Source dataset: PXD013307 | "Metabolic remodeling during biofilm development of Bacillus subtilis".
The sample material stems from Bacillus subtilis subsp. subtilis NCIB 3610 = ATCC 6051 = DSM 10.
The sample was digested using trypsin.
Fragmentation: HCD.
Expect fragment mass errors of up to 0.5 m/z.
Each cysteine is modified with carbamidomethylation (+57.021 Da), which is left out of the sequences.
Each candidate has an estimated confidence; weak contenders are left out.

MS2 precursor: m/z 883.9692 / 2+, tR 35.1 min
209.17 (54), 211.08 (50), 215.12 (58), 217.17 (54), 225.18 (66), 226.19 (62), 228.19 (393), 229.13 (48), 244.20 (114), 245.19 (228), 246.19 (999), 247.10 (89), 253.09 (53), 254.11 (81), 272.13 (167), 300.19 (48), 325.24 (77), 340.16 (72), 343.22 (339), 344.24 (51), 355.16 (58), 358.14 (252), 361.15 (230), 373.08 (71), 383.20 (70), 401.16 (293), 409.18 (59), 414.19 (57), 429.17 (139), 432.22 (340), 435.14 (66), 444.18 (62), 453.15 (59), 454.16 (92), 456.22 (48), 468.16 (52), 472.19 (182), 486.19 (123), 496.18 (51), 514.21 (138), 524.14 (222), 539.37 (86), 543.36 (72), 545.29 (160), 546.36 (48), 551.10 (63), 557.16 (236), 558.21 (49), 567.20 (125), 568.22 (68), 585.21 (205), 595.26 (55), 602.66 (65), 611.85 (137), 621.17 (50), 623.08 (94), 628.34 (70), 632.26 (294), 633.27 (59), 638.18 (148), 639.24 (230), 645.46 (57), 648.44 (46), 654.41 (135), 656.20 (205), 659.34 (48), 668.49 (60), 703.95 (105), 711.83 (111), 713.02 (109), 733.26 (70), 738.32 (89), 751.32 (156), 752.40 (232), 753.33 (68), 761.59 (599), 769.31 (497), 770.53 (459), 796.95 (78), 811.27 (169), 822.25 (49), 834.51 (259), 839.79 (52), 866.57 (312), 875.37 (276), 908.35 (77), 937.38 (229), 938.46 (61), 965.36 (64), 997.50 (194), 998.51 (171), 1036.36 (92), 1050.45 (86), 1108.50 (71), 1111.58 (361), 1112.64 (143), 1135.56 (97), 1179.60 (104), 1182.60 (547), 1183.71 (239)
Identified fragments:
246.19	y2 +VK
361.15	y3 +D
432.22	y4 +A
545.29	y5 +I
632.26	y6 +S
769.31	y7 +H
997.50	y9 +ID
1111.58	y10 +N
1182.60	y11 +A
648.44	y12^2 +L
834.51	y15^2 +KDE
228.19	b2 +VK
343.22	b3 +D
472.19	b4 +E
585.21	b5 +L
656.20	b6 +A
1135.56	b10
414.19	y4-H2O
211.08	b2-NH3
325.24	b3-H2O
454.16	b4-H2O
567.20	b5-H2O
639.24	b6-NH3
444.18	a4
628.34	a6
703.95	b13^2 or y13-H2O^2
752.40	b7-H2O or y7-NH3
761.59	b14^2 or y14-H2O^2
546.36	y5 M+1
633.27	y6 M+1
1112.64	y10 M+1
1183.71	y11 M+1
Assignment: VKDELANIDHSIADVK
P(correct): 0.99
Also possible: none close
Mass error: +1.6 ppm | Intensity explained: 51% | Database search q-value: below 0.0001 | Protein's organism: Bacillus subtilis | Order taken from the database: I8-D9, V15-K16